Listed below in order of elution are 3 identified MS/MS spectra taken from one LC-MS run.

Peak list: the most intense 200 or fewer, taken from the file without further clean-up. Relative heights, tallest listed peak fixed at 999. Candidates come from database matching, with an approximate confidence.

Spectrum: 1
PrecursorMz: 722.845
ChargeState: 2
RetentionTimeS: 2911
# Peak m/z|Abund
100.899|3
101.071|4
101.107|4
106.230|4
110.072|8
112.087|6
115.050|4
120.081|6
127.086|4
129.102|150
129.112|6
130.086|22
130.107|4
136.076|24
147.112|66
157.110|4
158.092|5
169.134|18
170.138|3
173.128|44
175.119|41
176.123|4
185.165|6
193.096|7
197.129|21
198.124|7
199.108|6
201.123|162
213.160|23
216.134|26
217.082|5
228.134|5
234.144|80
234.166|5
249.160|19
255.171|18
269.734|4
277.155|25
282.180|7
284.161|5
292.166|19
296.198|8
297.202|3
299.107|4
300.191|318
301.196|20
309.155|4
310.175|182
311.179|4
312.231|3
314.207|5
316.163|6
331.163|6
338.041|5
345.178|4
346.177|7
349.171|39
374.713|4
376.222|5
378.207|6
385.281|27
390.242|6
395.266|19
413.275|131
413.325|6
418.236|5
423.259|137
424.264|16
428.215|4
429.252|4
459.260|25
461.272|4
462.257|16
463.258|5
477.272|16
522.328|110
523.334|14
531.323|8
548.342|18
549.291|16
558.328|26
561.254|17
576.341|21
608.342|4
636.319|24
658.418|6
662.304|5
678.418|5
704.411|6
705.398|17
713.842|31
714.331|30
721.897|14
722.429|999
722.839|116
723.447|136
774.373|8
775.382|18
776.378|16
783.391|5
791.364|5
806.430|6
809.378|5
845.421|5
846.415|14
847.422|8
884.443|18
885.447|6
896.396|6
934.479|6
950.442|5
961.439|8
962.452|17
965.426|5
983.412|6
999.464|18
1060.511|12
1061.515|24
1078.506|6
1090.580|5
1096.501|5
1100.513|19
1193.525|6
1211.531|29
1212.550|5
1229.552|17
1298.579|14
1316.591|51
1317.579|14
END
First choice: KSETDTFSSIDSK
Conf.: 99%
Assignments:
  101.107 a1
  120.081 imm F
  129.102 y1-H2O
  130.086 y1-NH3
  130.107 y1-H2O iso1
  147.112 y1
  198.124 b2-H2O
  199.108 b2-NH3
  216.134 b2
  234.144 y2
  331.163 y3-H2O
  345.178 b3
  349.171 y3
  428.215 b4-H2O
  462.257 y4
  463.258 y4 iso1
  549.291 y5
  561.254 b5
  636.319 y6
  662.304 b6
  713.842 parent-H2O²⁺
  714.331 parent-NH3²⁺
  783.391 y7
  791.364 b7-H2O
  809.378 b7
  884.443 y8
  885.447 y8 iso1
  896.396 b8
  965.426 b9-H2O
  983.412 b9
  999.464 y9
  1078.506 b10-H2O
  1096.501 b10
  1100.513 y10
  1193.525 b11-H2O
  1211.531 b11
  1212.550 y11-NH3
  1229.552 y11
  1298.579 b12
  1316.591 y12

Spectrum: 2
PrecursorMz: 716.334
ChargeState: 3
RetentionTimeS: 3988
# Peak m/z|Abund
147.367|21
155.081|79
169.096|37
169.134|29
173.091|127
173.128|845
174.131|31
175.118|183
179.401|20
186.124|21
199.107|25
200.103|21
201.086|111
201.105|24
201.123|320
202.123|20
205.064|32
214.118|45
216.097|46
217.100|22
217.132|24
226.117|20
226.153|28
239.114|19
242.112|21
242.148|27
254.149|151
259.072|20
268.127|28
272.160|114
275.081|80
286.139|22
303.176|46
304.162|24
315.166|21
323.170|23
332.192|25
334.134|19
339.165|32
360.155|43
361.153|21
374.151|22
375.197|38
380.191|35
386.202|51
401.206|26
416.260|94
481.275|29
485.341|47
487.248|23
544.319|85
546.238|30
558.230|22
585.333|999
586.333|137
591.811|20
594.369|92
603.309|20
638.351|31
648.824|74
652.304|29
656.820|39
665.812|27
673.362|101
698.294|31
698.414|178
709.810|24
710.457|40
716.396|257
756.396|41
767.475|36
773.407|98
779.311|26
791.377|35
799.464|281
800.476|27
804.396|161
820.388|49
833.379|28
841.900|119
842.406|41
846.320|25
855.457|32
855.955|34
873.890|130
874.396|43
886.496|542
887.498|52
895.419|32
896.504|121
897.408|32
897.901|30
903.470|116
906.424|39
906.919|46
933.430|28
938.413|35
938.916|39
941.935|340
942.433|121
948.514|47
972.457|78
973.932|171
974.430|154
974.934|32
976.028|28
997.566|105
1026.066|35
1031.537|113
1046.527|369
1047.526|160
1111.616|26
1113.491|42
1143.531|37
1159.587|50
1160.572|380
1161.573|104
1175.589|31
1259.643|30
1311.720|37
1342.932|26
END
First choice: SLAEM[Oxidation]ESSHQQVMEQLQR
Conf.: 99%
Assignments:
  173.128 a2
  174.131 a2 iso1
  175.118 y1
  201.123 b2
  254.149 b3-H2O
  272.160 b3
  303.176 y2
  360.155 internal-VME
  401.206 b4
  416.260 y3
  544.319 y4
  648.824 y10²⁺
  673.362 y5
  791.377 y13-H2O²⁺
  804.396 y6
  841.900 y14-CH4SO²⁺
  842.406 y14-CH4SO²⁺ iso1
  873.890 y14²⁺
  874.396 y14²⁺ iso1
  903.470 y7
  938.413 y15²⁺
  938.916 y15²⁺ iso1
  941.935 y16-CH4SO²⁺
  942.433 y16-CH4SO²⁺ iso1
  973.932 y16²⁺
  974.430 y16²⁺ iso1
  974.934 y16²⁺ iso2
  1031.537 y8
  1159.587 y9
Probably mixed in: ATVNC[Carbamidomethyl]STIPIAER, charge 2, m/z 716.37; its peaks: b2 173.091, y2 304.162, y3 375.197, b4 386.202, y5 585.333, y6 698.414, y7 799.464, y8 886.496, y9 1046.527, y10 1160.572, y11 1259.643

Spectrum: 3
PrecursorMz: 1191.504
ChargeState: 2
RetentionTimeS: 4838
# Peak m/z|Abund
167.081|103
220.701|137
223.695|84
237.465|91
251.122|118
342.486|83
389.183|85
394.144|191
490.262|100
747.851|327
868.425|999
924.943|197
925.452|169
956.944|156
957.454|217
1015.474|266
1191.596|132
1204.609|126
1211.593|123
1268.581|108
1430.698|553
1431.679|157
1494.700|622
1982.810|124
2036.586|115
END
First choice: MFDYTDDPEGPVM[Oxidation]PGSHSVER
Conf.: 90%
Assignments:
  251.122 a2
  394.144 b3
  490.262 y4
  747.851 y14²⁺
  868.425 y8
  1015.474 y9
  1204.609 y12-CH4SO
  1211.593 y11
  1268.581 y12
  1430.698 y14-CH4SO
  1494.700 y14

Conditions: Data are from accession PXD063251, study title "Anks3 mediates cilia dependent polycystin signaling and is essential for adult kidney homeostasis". Derived from Mus musculus. The peptides result from digestion with trypsin. Source instrument: Q Exactive Plus.